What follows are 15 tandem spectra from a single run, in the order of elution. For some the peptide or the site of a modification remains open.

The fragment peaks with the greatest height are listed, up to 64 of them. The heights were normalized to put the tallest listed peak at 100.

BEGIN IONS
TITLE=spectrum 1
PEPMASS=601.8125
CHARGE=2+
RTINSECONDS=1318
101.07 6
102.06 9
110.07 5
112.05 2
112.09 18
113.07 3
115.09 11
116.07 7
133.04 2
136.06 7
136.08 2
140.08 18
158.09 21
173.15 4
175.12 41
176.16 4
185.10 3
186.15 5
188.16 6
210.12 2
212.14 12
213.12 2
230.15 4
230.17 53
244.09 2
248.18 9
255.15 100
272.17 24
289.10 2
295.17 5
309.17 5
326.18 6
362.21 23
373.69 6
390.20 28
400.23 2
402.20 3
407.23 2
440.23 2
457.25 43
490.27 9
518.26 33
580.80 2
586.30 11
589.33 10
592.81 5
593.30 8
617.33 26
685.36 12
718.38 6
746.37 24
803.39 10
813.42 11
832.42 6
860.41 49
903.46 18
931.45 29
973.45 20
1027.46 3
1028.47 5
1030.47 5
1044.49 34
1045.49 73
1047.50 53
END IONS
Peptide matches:
1) [+229.1629]-C[+57.0215]QVEGGAPR (confidence 99%)
Intensity explained: 67%
Backbone bonds with an ion: 8 of 8
Species: Homo sapiens
Observed mass: 1201.610 Da
Residues whose order the peaks leave open: none
Peak identities: 101.07 is imm Q; 102.06 is imm E; 112.09 is imm R-NH3; 133.04 is imm C(cam); 158.09 is y(1)-NH3; 175.12 is y(1); 230.17 is whole tag; 244.09 is internal EGG; 255.15 is y(2)-NH3; 272.17 is y(2); 326.18 is y(3)-NH3; 362.21 is a(1); 390.20 is b(1); 400.23 is y(4); 440.23 is y(5)-NH3; 457.25 is y(5); 490.27 is a(2); 518.26 is b(2); 586.30 is y(6); 589.33 is a(3); 592.81 is parent-H2O^2; 593.30 is parent-NH3^2; 617.33 is b(3); 685.36 is y(7); 718.38 is a(4); 746.37 is b(4); 803.39 is b(5); 813.42 is y(8); 832.42 is a(6); 860.41 is b(6); 903.46 is a(7); 931.45 is b(7)

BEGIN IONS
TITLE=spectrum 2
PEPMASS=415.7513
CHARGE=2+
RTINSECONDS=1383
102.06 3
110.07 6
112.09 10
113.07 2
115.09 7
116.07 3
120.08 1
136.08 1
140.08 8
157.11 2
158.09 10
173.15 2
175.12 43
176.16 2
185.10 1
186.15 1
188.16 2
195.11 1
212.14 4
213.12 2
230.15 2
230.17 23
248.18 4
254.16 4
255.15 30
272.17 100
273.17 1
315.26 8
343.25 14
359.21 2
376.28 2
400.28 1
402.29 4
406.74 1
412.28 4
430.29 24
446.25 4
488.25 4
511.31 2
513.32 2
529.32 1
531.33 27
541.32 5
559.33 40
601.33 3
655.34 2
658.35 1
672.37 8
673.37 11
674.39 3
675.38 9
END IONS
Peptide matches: unknown
Observed mass: 829.488 Da

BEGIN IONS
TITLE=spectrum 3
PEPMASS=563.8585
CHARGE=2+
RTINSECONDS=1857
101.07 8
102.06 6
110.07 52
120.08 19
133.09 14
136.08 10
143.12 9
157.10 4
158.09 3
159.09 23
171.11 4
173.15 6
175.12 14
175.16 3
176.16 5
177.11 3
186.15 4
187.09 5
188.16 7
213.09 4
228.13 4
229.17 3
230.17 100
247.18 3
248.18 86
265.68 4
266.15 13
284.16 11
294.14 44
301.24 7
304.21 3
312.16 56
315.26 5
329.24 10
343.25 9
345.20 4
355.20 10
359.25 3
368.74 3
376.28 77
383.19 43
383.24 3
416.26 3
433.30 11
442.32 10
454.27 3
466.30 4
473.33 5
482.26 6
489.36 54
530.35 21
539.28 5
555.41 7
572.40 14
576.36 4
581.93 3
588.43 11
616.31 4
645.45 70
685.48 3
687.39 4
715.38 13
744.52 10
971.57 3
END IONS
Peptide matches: unassigned
Observed mass: 1125.702 Da

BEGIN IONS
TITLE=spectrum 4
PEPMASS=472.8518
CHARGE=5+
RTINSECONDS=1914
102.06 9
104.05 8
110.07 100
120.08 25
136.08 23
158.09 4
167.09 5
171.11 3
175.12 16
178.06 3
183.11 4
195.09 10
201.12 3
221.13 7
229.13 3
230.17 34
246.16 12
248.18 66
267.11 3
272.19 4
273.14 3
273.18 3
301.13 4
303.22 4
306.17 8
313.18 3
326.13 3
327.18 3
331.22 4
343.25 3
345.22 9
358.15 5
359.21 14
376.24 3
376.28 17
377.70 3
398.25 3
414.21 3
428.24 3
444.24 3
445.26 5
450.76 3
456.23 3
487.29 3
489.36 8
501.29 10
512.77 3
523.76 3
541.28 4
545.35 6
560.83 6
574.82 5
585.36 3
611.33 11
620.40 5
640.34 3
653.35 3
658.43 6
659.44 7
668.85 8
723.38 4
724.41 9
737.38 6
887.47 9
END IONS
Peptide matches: not identified
Observed mass: 2359.223 Da

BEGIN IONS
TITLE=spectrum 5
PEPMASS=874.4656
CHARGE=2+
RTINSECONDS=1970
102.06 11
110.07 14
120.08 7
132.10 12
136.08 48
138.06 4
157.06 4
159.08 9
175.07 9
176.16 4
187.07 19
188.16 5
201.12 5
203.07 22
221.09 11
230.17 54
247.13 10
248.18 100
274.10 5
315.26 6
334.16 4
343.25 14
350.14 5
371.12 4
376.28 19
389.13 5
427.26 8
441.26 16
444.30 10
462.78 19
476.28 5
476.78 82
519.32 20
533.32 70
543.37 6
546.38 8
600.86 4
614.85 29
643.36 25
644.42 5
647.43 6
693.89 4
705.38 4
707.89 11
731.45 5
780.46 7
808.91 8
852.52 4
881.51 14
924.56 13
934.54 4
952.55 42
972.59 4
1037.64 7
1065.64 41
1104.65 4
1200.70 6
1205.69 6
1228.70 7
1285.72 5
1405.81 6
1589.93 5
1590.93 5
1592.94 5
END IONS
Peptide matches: unidentified
Observed mass: 1746.917 Da
Several fragments fit a peptide of similar m/z: [+229.1629]-LTVTSLQETGLK[+229.1629] (2+), giving 376.28 is y(1); 444.30 is b(2); 543.37 is b(3); 546.38 is y(3); 644.42 is b(4); 647.43 is y(4); 731.45 is b(5); 972.59 is b(7); 1104.65 is y(8); 1205.69 is y(9); 1405.81 is y(11)

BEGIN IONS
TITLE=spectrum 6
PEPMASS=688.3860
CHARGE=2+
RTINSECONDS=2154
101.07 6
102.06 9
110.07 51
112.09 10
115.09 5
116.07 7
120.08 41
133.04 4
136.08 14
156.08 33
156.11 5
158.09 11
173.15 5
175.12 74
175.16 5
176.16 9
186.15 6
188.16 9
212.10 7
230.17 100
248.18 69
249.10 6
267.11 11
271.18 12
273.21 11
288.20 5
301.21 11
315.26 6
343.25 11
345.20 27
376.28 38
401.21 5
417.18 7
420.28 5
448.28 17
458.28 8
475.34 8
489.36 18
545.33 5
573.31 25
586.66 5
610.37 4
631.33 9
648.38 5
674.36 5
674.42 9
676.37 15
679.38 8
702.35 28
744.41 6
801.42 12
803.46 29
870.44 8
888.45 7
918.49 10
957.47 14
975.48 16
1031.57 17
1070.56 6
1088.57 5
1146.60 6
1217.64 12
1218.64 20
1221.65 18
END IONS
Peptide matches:
1) [+229.1629]-DIDEVSSLLR (confidence 99%)
Intensity explained: 46%
Backbone bonds with an ion: 9 of 9
Species: Homo sapiens
Observed mass: 1374.757 Da
Residues whose order the peaks leave open: none
Peak identities: 102.06 is imm E; 112.09 is imm R-NH3; 158.09 is y(1)-NH3; 175.12 is y(1); 230.17 is whole tag; 271.18 is y(2)-NH3; 288.20 is y(2); 345.20 is b(1); 458.28 is b(2); 573.31 is b(3); 674.36 is a(4); 674.42 is y(6); 679.38 is parent-H2O^2; 702.35 is b(4); 801.42 is b(5); 803.46 is y(7); 870.44 is b(6)-H2O; 888.45 is b(6); 918.49 is y(8); 957.47 is b(7)-H2O; 975.48 is b(7); 1031.57 is y(9); 1070.56 is b(8)-H2O; 1088.57 is b(8)

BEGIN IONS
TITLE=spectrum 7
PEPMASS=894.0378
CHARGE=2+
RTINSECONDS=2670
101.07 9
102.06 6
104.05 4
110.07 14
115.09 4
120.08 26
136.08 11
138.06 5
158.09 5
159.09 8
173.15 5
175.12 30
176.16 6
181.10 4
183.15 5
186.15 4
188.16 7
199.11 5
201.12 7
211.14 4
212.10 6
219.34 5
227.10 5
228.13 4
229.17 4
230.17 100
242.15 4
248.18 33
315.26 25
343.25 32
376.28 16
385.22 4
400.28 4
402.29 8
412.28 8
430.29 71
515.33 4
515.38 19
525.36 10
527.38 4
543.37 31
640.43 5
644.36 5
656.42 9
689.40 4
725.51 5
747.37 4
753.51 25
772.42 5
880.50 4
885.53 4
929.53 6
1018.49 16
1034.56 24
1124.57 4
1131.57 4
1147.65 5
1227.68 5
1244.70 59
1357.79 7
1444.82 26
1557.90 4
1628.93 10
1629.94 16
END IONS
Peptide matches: not identified
Observed mass: 1786.061 Da

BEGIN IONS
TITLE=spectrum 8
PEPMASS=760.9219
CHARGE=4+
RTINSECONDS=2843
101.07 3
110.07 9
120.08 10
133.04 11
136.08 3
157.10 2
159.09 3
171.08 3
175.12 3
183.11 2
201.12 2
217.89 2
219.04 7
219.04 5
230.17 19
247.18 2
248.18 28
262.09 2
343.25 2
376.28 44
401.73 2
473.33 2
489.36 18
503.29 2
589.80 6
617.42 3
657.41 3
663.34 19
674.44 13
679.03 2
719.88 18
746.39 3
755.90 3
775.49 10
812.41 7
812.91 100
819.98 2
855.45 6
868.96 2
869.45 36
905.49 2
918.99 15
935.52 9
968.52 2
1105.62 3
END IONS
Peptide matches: no reliable match
Observed mass: 3039.658 Da

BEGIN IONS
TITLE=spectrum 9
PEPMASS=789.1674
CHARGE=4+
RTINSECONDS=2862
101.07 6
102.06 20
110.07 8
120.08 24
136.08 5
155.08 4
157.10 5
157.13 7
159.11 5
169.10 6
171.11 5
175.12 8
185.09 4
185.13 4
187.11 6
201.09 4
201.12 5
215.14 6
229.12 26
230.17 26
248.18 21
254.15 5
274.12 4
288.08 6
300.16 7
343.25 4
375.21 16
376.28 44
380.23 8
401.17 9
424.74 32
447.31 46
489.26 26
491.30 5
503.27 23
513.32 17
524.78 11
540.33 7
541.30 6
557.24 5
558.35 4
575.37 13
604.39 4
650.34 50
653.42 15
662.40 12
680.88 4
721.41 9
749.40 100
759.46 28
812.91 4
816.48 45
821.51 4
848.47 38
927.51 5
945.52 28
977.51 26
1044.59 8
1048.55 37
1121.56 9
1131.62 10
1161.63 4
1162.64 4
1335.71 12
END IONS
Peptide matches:
1) [+229.1629]-SADFVVEAIGDDVGTLGFSVEGPSQAK[+229.1629] (confidence 99%)
Intensity explained: 77%
Backbone bonds with an ion: 17 of 26
Species: Homo sapiens
Observed mass: 3152.640 Da
Residues whose order the peaks leave open: S1-D3, G10-L16, G17-F18
Peak identities: 101.07 is imm Q; 102.06 is imm E; 120.08 is imm F; 155.08 is internal GP; 157.10 is internal VG; 157.13 is internal AI-CO; 159.11 is internal SV-CO; 169.10 is internal SV-H2O; 171.11 is internal IG; 185.09 is internal PS; 185.13 is internal AI; 187.11 is internal SV; 201.09 is internal EA; 201.12 is internal VE-CO; 215.14 is internal TL; 229.12 is internal VE; 230.17 is whole tag; 288.08 is internal GDD; 300.16 is internal VEA; 376.28 is y(1); 380.23 is y(5)^2; 401.17 is internal IGDD; 447.31 is y(2); 503.27 is b(3); 558.35 is y(3)-NH3; 575.37 is y(3); 650.34 is b(4); 662.40 is y(4); 721.41 is a(5); 749.40 is b(5); 759.46 is y(5); 816.48 is y(6); 848.47 is b(6); 927.51 is y(7)-H2O; 945.52 is y(7); 977.51 is b(7); 1044.59 is y(8); 1048.55 is b(8); 1131.62 is y(9); 1161.63 is b(9); 1162.64 is b(9)+i; 1335.71 is y(11)

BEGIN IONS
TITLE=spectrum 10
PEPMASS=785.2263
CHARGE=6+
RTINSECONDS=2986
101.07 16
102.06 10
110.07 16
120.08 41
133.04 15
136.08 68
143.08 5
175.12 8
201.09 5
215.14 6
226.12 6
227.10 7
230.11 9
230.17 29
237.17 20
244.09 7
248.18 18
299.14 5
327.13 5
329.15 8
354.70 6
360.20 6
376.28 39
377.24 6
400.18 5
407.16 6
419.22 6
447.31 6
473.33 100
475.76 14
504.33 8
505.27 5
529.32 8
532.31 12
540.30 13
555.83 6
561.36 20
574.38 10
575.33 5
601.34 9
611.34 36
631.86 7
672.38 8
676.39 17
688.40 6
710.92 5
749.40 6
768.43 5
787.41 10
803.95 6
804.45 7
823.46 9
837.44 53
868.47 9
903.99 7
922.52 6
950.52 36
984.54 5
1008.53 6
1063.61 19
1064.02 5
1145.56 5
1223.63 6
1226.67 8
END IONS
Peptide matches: unassigned
Observed mass: 4705.314 Da
Several fragments fit a peptide of similar m/z: [+229.1629]-VAEFFQGVDVIVNASSVEDIDAGAIGQR (4+), giving 175.12 is y(1); 360.20 is y(3); 529.32 is b(3); 601.34 is y(6); 672.38 is y(7); 676.39 is b(4); 787.41 is y(8); 823.46 is b(5); 1008.53 is b(7)

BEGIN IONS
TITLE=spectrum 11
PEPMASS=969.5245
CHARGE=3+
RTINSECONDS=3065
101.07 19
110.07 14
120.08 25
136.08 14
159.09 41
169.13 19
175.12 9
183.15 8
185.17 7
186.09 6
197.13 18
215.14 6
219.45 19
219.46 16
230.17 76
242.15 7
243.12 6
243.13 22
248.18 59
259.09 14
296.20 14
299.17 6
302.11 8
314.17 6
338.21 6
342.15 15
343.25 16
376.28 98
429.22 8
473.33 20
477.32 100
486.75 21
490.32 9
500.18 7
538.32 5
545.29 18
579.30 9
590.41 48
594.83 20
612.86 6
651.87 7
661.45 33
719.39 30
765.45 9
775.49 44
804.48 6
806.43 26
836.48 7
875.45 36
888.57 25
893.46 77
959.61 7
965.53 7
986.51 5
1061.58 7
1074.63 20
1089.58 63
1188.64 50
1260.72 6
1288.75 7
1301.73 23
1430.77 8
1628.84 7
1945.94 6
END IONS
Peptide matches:
1) [+229.1629]-LFNDSSPVVLEESWDALNAITK[+229.1629] (confidence 99%)
Intensity explained: 73%
Backbone bonds with an ion: 18 of 21
Species: Homo sapiens
Observed mass: 2905.552 Da
Residues whose order the peaks leave open: N3-D4, P7-V8, E12-S13
Peak identities: 120.08 is imm F; 159.09 is imm W; 169.13 is internal PV-CO; 186.09 is internal NA; 197.13 is internal PV; 215.14 is internal IT; 230.17 is whole tag; 243.13 is internal LE; 259.09 is internal EE; 296.20 is internal PVV; 299.17 is internal ALN; 302.11 is internal WD; 343.25 is b(1); 376.28 is y(1); 477.32 is y(2); 490.32 is b(2); 538.32 is internal PVVLE; 590.41 is y(3); 661.45 is y(4); 719.39 is b(4); 775.49 is y(5); 806.43 is b(5); 875.45 is b(6)-H2O; 888.57 is y(6); 893.46 is b(6); 959.61 is y(7); 1061.58 is a(8); 1074.63 is y(8); 1089.58 is b(8); 1188.64 is b(9); 1260.72 is y(9); 1301.73 is b(10); 1430.77 is b(11); 1628.84 is b(13)-H2O

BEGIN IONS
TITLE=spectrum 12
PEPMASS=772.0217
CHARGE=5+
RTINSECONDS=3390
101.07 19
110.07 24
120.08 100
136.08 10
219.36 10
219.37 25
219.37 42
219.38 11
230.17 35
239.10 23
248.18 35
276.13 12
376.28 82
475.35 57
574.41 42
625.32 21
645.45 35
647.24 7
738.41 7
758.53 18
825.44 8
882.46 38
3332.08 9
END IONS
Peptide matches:
1) [+229.1629]-YMTISGFQIEETIDRETSGNLEQLLLAVVK[+229.1629] (confidence 90%)
Intensity explained: 72%
Backbone bonds with an ion: 9 of 29
Species: Homo sapiens
Observed mass: 3855.072 Da
Residues whose order the peaks leave open: Y1-T3, F7-L25
Peak identities: 101.07 is imm Q; 120.08 is imm F; 136.08 is imm Y; 230.17 is whole tag; 276.13 is internal FQ; 376.28 is y(1); 475.35 is y(2); 574.41 is y(3); 625.32 is b(3); 645.45 is y(4); 738.41 is b(4); 758.53 is y(5); 825.44 is b(5); 882.46 is b(6)

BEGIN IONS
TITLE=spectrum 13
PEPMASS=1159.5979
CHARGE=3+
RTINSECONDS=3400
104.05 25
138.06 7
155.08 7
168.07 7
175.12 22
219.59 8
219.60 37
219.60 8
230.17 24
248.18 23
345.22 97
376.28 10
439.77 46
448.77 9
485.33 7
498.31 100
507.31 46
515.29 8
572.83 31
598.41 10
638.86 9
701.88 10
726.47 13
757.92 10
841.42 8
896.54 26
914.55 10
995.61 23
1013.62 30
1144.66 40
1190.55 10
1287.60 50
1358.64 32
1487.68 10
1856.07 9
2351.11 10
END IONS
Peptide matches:
1) [+229.1629]-ALALGASTVMMGSLLAATTEAPGEYFFSDGIR (confidence 90%)
Intensity explained: 54%
Backbone bonds with an ion: 13 of 31
Species: Homo sapiens
Observed mass: 3475.772 Da
Residues whose order the peaks leave open: A1-A3, G5-A6, S7-T8, M11-T19, G23-Y25, F26-D29, G30-I31
Peak identities: 104.05 is imm M; 155.08 is internal PG; 175.12 is y(1); 230.17 is whole tag; 345.22 is y(3); 485.33 is b(3); 598.41 is b(4); 726.47 is b(6); 841.42 is y(7); 896.54 is b(8)-H2O; 914.55 is b(8); 995.61 is b(9)-H2O; 1013.62 is b(9); 1144.66 is b(10); 1190.55 is y(10); 1287.60 is y(11); 1358.64 is y(12); 1487.68 is y(13)

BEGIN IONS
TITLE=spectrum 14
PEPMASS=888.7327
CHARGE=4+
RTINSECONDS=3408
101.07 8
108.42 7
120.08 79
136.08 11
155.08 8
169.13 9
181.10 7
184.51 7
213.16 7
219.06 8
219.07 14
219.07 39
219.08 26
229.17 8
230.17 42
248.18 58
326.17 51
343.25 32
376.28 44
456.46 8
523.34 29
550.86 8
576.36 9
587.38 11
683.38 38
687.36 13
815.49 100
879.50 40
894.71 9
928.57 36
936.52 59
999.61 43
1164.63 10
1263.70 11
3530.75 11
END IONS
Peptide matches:
1) [+229.1629]-LPFLDIAPLDIGGADQEFFVDIGPVC[+57.0215]FK[+229.1629] (confidence 90%)
Intensity explained: 71%
Backbone bonds with an ion: 12 of 27
Species: Homo sapiens
Observed mass: 3550.902 Da
Residues whose order the peaks leave open: P2-F3, L4-D5, P8-F19, D21-I22, P24-V25
Peak identities: 101.07 is imm Q; 120.08 is imm F; 155.08 is internal GP; 230.17 is whole tag; 326.17 is internal PLD; 343.25 is b(1); 376.28 is y(1); 523.34 is y(2); 587.38 is b(3); 683.38 is y(3); 815.49 is b(5); 879.50 is y(5); 928.57 is b(6); 936.52 is y(6); 999.61 is b(7); 1164.63 is y(8); 1263.70 is y(9)

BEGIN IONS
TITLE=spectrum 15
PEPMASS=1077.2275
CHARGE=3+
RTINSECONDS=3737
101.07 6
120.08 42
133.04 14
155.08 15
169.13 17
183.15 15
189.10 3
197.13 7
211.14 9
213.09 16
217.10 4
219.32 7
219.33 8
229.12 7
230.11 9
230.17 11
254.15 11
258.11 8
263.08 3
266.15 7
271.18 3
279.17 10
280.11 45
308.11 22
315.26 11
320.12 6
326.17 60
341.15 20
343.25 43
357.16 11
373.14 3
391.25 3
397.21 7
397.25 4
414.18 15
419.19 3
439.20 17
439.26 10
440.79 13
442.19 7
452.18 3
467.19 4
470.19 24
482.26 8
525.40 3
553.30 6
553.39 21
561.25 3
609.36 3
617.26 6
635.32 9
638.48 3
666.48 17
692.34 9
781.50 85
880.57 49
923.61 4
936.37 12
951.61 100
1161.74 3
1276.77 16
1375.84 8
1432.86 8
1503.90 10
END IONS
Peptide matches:
1) [+229.1629]-LPIIDVAPLDVGAPDQEFGFDVGPVC[+57.0215]FL (confidence 99%)
Intensity explained: 92%
Backbone bonds with an ion: 15 of 27
Species: Homo sapiens
Observed mass: 3228.661 Da
Residues whose order the peaks leave open: P2-I3, P8-L9, P14-V22, P24-V25, F27-L28
Peak identities: 101.07 is imm Q; 120.08 is imm F; 133.04 is imm C(cam); 155.08 is internal GP; 169.13 is internal PV-CO; 183.15 is internal PI-CO; 197.13 is internal PV; 211.14 is internal PI; 213.09 is internal PD; 229.12 is internal ID; 230.11 is internal QE-CO; 230.17 is whole tag; 254.15 is internal VGP; 258.11 is internal QE; 279.17 is y(2); 280.11 is internal C[+57.0215]F-CO; 308.11 is internal C[+57.0215]F; 315.26 is a(1); 320.12 is internal GFD; 326.17 is internal PLD; 341.15 is internal PDQ; 343.25 is b(1); 357.16 is internal PVC[+57.0215]; 373.14 is internal DQE; 397.21 is internal APLD; 414.18 is internal GPVC[+57.0215]; 419.19 is internal GFDV; 439.20 is y(3); 439.26 is internal PIID; 467.19 is internal FGFD; 470.19 is internal PDQE; 482.26 is internal PLDVG; 525.40 is a(3); 553.30 is internal PLDVGA; 553.39 is b(3); 609.36 is internal PIIDVA; 617.26 is internal PDQEF; 635.32 is y(5); 638.48 is a(4); 666.48 is b(4); 692.34 is y(6); 781.50 is b(5); 880.57 is b(6); 923.61 is a(7); 951.61 is b(7); 1161.74 is b(9); 1276.77 is b(10); 1375.84 is b(11); 1432.86 is b(12); 1503.90 is b(13)

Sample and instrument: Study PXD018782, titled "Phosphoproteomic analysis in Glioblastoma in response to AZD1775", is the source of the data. organism=Homo sapiens. Urea lysis, DTT/iodoacetamide, trypsin digestion, C18 desalting, TMT6/TMT10 (or TMT5) labelling; phosphotyrosine immunoprecipitation plus Fe-NTA spin column enrichment (supernatant kept); nanoLC on Agilent 1200 with Q Exactive/HF data-dependent acquisition. Digest: trypsin. Fragmented by HCD.